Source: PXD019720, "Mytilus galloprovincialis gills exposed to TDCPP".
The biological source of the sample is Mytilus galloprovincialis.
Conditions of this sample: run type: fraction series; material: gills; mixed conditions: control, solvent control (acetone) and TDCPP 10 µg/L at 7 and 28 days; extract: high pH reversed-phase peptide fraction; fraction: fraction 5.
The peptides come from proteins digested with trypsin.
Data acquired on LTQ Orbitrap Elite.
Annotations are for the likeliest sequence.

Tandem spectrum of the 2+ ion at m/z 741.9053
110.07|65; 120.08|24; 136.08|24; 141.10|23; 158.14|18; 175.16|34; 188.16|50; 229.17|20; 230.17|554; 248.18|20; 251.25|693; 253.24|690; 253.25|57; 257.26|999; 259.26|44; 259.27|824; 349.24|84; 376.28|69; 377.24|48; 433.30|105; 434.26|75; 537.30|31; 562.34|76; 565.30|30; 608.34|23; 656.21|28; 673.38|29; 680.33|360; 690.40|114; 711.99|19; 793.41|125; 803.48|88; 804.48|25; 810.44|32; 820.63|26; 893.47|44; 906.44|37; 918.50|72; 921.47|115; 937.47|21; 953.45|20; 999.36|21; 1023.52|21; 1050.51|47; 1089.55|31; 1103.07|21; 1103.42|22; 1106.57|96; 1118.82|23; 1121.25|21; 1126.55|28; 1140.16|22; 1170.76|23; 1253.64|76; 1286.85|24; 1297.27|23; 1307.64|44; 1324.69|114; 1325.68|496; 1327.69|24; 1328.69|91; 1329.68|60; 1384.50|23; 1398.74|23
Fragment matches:
376.28: y1 +K[+229.1629]
433.30: y2 +G
562.34: y3 +E
690.40: y4 +Q
803.48: y5 +L
918.50: y6 +D
1106.57: y8 +GM
377.24: b1 +[+229.1629]-F
434.26: b2 +G
565.30: b3 +M
680.33: b4 +D
793.41: b5 +L
921.47: b6 +Q
1050.51: b7 +E
673.38: y4-17
1089.55: y8-17
349.24: a1
537.30: a3
893.47: a6
120.08: imm F
230.17: tag ion
Proposed peptides:
1. [+229.1629]-FGMDLQEGK[+229.1629] (firm)
PTMs: a TMT 6/10/11-plex tag on the N-terminus and a TMT 6/10/11-plex tag on K9
Formula: C60[13C]8H109N13[15N]2O19S
Mass error: +0.4 ppm
Share of listed intensity explained: 31%
Backbone bonds with an ion: 8 of 8
Protein match: Endoplasmic reticulum-Golgi intermediate compartment protein 1 (MGAL_10B013827, A0A8B6EDP9)
Measured neutral mass: 1481.796 Da
Order not fixed by the main ion series: none